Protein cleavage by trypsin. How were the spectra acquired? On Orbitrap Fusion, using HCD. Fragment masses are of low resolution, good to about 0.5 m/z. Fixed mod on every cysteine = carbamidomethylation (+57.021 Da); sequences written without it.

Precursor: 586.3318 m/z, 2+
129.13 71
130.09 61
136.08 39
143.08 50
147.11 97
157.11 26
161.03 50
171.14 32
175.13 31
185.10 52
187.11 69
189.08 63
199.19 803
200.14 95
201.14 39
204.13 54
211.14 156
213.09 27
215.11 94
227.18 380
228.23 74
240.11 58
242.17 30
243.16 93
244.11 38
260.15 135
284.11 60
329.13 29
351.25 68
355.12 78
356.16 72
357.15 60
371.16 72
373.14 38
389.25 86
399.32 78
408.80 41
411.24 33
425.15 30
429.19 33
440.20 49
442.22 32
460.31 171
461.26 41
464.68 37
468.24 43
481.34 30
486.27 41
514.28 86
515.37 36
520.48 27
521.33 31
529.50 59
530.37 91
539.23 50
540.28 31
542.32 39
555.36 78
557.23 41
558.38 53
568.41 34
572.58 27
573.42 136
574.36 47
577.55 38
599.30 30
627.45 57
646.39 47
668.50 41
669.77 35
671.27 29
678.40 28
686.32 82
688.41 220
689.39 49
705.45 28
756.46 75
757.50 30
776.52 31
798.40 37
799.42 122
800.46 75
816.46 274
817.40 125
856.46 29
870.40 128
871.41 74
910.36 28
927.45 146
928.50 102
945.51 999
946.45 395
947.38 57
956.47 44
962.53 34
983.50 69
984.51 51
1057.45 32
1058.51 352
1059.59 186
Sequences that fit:
1. ILEQDLAELK | 0.65
2. IIEQDLAELK | 0.35
Mass alone cannot separate the I and L versions.
Neutral mass: 1170.649 Da
Ions assigned for the leading candidate: y1-H2O (129.13), y1 (147.11), a2 (199.19), b2 (227.18), y2-H2O (242.17), y2-NH3 (243.16), y2 (260.15), y3 (389.25), y4 (460.31), y4 iso1 (461.26), y5-H2O (555.36), y5 (573.42), y5 iso1 (574.36), b5 (599.30), y6 (688.41), y6 iso1 (689.39), y7-H2O (798.40), y7-NH3 (799.42), y7-NH3 iso1 (800.46), y7 (816.46), y7 iso1 (817.40), y8-H2O (927.45), y8 (945.51), y8 iso1 (946.45), y9 (1058.51), y9 iso1 (1059.59)